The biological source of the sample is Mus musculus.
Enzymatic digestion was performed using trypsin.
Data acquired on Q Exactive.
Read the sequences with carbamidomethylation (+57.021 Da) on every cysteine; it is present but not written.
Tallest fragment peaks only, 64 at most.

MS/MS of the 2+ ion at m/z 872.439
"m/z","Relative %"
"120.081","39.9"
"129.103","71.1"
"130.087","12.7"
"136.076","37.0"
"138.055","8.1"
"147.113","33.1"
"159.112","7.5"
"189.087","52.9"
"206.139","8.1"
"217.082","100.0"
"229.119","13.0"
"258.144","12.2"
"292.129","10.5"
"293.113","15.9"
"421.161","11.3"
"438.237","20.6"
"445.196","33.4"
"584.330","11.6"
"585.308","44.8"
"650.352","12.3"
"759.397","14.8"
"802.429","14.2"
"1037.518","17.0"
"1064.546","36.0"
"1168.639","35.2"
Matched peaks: [(147.113, "y1"), (438.237, "y3"), (585.308, "y4"), (1168.639, "y9"), (650.352, "y10^2"), (217.082, "b2"), (445.196, "b4"), (129.103, "y1-H2O"), (130.087, "y1-NH3"), (258.144, "y2-NH3"), (189.087, "a2"), (229.119, "internal ID"), (292.129, "internal YQ"), (120.081, "F immonium"), (136.076, "Y immonium")]
Rank 1: SEIDMNEIKVFYQK
Estimated probability: 90%
Modified residues: none | Formula: C78H122N18O25S | Intensity explained: 79% | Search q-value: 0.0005 | From protein: Annexin A1 (Anxa1, P10107) | Species: Mus musculus